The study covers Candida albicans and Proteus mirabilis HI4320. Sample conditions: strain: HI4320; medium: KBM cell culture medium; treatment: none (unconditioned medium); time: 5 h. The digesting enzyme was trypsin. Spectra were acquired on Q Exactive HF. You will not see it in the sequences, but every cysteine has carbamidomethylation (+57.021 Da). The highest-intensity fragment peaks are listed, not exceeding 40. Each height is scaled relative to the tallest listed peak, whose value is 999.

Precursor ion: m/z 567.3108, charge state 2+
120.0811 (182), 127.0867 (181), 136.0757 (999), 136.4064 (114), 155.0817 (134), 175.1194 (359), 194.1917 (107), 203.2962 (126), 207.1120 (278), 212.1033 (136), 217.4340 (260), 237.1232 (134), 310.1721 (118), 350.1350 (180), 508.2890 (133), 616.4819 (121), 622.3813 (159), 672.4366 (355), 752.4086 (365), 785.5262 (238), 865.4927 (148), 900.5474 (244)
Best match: GPNIMLGYLR
Confidence in the match: 0.99
Modifications: none; Monoisotopic mass: 1132.6063 Da; Share of listed intensity explained: 48%; Cleavages seen: 5 of 9; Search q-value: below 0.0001; From protein: Aas bifunctional protein [includes: 2-acylglycerophosphoethanolamine acyltransferase and acyl-[acyl-carrier-protein] synthetase (aas, B4EUV3); Residues: 563-572; Protein's organism: Proteus mirabilis
Peak identities: 175.1194 = y1 | 508.2890 = y4 | 752.4086 = y6 | 865.4927 = y7 | 155.0817 = b2 | 127.0867 = a2 | 212.1033 = internal PN | 136.0757 = imm Y
Likely interfering peptide: YADISVLVVR (2+, m/z 567.83): 350.1350 = b3 | 672.4366 = y6 | 785.5262 = y7 | 900.5474 = y8